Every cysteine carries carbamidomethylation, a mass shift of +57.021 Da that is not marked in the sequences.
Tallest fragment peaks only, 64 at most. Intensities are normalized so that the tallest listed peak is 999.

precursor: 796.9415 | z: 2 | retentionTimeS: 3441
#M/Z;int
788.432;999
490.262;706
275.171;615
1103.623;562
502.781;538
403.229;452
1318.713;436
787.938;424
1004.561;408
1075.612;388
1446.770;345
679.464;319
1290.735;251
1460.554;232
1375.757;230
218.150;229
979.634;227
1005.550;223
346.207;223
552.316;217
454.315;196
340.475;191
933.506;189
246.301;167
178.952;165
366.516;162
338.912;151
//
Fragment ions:
218.150: y2
275.171: y3
346.207: y4
403.229: y5
454.315: b4
490.262: y6
502.781: b9++
552.316: b10++
787.938: precursor-H2O++
788.432: y9
933.506: b8
1004.561: b9
1103.623: b10
1318.713: b13
1375.757: b14
1446.770: b15
Sequence: RVVVSTYQAVSGAGAK (very strong)
Formula: C69H117N21O22; Species: Aquifex aeolicus; Observed mass: 1591.868 Da

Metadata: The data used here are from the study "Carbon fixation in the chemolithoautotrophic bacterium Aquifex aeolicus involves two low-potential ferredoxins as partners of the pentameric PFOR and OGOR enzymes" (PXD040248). Sample origin: Aquifex aeolicus. The sample: strain: VF5; material: cells; medium: SME mineral medium with H2/CO2 and thiosulfate; time: late exponential phase; extract: soluble fraction. Digested with trypsin. Instrument: Q Exactive, HCD.